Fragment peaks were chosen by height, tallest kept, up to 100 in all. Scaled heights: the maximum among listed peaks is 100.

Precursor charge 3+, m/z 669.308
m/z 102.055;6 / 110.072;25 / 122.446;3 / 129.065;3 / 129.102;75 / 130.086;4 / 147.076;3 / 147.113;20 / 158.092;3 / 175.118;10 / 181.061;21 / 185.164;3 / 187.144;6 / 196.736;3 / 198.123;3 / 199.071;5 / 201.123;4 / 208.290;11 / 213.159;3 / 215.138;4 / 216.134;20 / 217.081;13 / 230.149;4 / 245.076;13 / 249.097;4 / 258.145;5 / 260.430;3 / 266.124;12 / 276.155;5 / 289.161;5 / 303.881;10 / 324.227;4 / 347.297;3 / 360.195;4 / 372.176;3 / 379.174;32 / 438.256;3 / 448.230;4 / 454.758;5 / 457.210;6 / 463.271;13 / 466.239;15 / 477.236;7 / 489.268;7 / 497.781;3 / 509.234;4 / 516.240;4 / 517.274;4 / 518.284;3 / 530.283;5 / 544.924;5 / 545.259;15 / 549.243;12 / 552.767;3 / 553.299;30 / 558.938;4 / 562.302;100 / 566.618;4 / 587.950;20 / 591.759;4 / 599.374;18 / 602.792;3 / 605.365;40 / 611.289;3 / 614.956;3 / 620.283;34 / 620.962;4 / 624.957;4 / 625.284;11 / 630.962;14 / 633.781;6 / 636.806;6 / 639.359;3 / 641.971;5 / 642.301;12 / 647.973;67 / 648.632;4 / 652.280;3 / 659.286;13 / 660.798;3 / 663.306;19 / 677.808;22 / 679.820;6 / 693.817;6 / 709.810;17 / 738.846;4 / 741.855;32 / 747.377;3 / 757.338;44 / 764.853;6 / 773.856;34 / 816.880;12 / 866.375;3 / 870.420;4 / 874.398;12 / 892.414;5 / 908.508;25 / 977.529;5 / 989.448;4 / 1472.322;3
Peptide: DESKKTANDM[Oxidation]IHAENMR
Chance of being right: 99%
Modified residues: oxidation on M10; Chemical formula: C79H132N26O31S2; Theoretical neutral mass: 2004.8993 Da; Intensity explained: 41%; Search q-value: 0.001; Protein's organism: Homo sapiens
Peaks accounted for:
imm E 102.055
imm H 110.072
y1-NH3 158.092
y1 175.118
a2 217.081
b2 245.076
y6++ 379.174
y8-CH4SO++ 477.236
y8++ 509.234
y4 549.243
y14+++ 558.938
y15+++ 587.950
y5 620.283
b11++ 625.284
y16+++ 630.962
p-CH4SO+++ 647.973
y11++ 659.286
p-H2O+++ 663.306
y12-CH4SO++ 677.808
b12++ 693.817
y12++ 709.810
y13-CH4SO++ 741.855
y6 757.338
y13-H2O++ 764.853
y13++ 773.856
y7 870.420
b9 989.448

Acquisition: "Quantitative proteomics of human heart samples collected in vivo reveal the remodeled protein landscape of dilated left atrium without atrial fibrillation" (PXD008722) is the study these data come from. The sample comes from Homo sapiens. Proteins were subjected to digestion with trypsin. Instrument and fragmentation method: Q Exactive, HCD.